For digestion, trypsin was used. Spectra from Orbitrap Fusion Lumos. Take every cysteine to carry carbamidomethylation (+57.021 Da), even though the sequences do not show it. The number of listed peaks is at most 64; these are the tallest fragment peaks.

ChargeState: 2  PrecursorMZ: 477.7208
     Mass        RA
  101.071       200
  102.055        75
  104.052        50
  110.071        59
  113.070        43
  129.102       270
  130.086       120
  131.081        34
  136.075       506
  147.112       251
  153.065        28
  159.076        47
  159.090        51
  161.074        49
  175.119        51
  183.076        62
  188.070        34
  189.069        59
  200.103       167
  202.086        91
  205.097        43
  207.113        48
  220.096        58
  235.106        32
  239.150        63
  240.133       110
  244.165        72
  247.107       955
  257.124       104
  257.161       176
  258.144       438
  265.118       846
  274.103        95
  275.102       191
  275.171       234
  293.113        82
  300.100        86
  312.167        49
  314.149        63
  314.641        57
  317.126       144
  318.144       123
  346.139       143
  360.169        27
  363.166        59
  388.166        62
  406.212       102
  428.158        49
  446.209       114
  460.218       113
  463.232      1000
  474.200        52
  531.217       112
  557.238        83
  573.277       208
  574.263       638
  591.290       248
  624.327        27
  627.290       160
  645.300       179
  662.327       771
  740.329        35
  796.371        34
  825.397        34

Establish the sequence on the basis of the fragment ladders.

The neutral mass calculated from the precursor m/z 477.7208 and charge 2+ is 953.427 Da.

y-ion ladder, read starting at the C-terminus, from H2O plus a proton (19.018):
y1 147.112: +128.094 = K
y2 275.171: +128.059 = Q
y3 406.212: +131.041 = M
y4 463.232: +57.020 = G
y5 591.290: +128.058 = Q
y6 662.327: +71.037 = A
y7 825.397: +163.070 = Y
From the final y ion to the full peptide (MH+): 129.04 = E

The peptide assignment is EYAQGMQK, for which the calculated mass is 953.428 Da.

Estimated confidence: firm
Peak labels:
- y1, 147.112
- y2, 275.171
- y3, 406.212
- y4, 463.232
- y5, 591.290
- y6, 662.327
- y7, 825.397
- b2, 293.113
- y1-H2O, 129.102
- y1-NH3, 130.086
- y2-H2O, 257.161
- y2-NH3, 258.144
- y4-NH3, 446.209
- y5-NH3, 574.263
- y6-NH3, 645.300
- b2-H2O, 275.102
- b3-H2O, 346.139
- b4-H2O, 474.200
- b5-H2O, 531.217
- a1, 102.055
- a2, 265.118
- int. GM-CO, 161.074
- int. GM, 189.069
- int. AQ, 200.103
- int. YA-CO, 207.113
- int. YA, 235.106
- int. AQG, 257.124
- int. QGM, 317.126
- int. YAQ, 363.166
- int. AQGM, 388.166
- immonium Q, 101.071
- immonium M, 104.052
- immonium Y, 136.075